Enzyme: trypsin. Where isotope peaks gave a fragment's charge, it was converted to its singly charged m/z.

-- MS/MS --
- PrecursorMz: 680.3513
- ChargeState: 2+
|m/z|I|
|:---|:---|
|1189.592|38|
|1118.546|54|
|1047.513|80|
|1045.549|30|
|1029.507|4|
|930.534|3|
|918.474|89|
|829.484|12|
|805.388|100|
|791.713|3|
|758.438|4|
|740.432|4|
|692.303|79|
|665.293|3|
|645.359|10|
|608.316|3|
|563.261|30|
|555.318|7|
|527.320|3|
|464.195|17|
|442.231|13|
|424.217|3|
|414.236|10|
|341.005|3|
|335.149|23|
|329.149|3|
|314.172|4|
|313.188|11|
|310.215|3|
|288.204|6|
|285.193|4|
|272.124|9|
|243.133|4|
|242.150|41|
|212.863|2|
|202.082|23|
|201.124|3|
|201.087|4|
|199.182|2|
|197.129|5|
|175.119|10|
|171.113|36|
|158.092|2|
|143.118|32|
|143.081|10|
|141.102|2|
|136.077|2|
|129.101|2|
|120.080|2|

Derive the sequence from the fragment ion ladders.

The precursor sits at m/z 680.3513 with charge 2+, so the neutral mass is 1358.688 Da.

y ladder, starting at 19.018 for water plus a proton, read from the C-terminus:
y1 175.119: +156.101 = R
y2 335.149: +160.030 = C(+57.02)
y3 464.195: +129.046 = E
y4 563.261: +99.066 = V
y5 692.303: +129.042 = E
y6 805.388: +113.085 = L/I
y7 918.474: +113.086 = L/I
y8 1047.513: +129.039 = E
y9 1118.546: +71.033 = A
y10 1189.592: +71.046 = A
Taking the last y ion from MH+ leaves 170.10 = a gap that may be A + V, or G + L/I (this step gives no order)

The b series goes from the N-terminus, and its starting value is a proton (1.007):
b2 171.113: +170.106 = a gap that may be A + V, or G + L/I (this step gives no order)
b3 242.150: +71.037 = A
b4 313.188: +71.038 = A
b5 442.231: +129.043 = E
b6 555.318: +113.087 = L/I

These steps get as far as {170.106}AAELLEVEC(cam)R, leaving the gaps open. L = Leu or Ile.

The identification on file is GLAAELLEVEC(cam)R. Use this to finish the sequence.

170.106: GL, 170.106 by calculation
Peptide mass: 1358.686 Da (calculated).

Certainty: 99%
Identified fragments: 143.08 is internal-AA | 143.12 is a(2) | 158.09 is y(1)-NH3 | 171.11 is b(2) | 175.12 is y(1) | 201.09 is internal-AE | 242.15 is b(3) | 243.13 is internal-EL | 272.12 is internal-AAE | 285.19 is a(4) | 313.19 is b(4) | 314.17 is internal-AEL | 335.15 is y(2) | 414.24 is a(5) | 424.22 is b(5)-H2O | 442.23 is b(5) | 464.20 is y(3) | 527.32 is a(6) | 555.32 is b(6) | 563.26 is y(4) | 692.30 is y(5) | 805.39 is y(6) | 918.47 is y(7) | 1029.51 is y(8)-H2O | 1047.51 is y(8) | 1118.55 is y(9) | 1189.59 is y(10)